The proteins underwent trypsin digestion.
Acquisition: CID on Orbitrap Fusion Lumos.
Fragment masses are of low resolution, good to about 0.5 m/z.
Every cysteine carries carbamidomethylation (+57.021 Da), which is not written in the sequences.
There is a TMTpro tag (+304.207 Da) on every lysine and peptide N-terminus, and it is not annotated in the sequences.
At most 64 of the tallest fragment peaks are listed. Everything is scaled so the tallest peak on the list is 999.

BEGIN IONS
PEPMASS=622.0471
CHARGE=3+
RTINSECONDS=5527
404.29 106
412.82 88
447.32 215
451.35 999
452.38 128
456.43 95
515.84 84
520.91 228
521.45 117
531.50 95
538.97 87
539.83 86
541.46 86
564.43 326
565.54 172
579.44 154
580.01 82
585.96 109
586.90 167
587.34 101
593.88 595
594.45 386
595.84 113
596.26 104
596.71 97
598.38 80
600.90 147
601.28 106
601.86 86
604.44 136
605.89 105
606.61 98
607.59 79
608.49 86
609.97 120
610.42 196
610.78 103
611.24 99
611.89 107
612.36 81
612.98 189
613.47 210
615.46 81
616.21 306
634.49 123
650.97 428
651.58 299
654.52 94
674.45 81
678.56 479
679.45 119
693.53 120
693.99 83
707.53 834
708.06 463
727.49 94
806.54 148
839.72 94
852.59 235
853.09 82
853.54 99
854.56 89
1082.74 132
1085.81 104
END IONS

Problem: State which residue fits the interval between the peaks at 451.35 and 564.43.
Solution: It works out to 113.08, which fits leucine or isoleucine (L/I) (residue mass 113.08).

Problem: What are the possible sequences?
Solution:
1) VHILGSFQNIK | 99%

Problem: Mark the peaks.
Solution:
| m/z | ion |
|---|---|
| 404.29 | b1 |
| 412.82 | b5²⁺ |
| 451.35 | y1 |
| 452.38 | y1 13C |
| 456.43 | b6²⁺ |
| 520.91 | y6²⁺ or b7-H2O²⁺ |
| 541.46 | b2 |
| 564.43 | y2 |
| 593.88 | b8²⁺ |
| 605.89 | y8²⁺ |
| 616.21 | p-H2O³⁺ |
| 650.97 | b9²⁺ |
| 654.52 | b3 |
| 678.56 | y3 |
| 679.45 | y3 13C |
| 707.53 | b10²⁺ |
| 806.54 | y4 |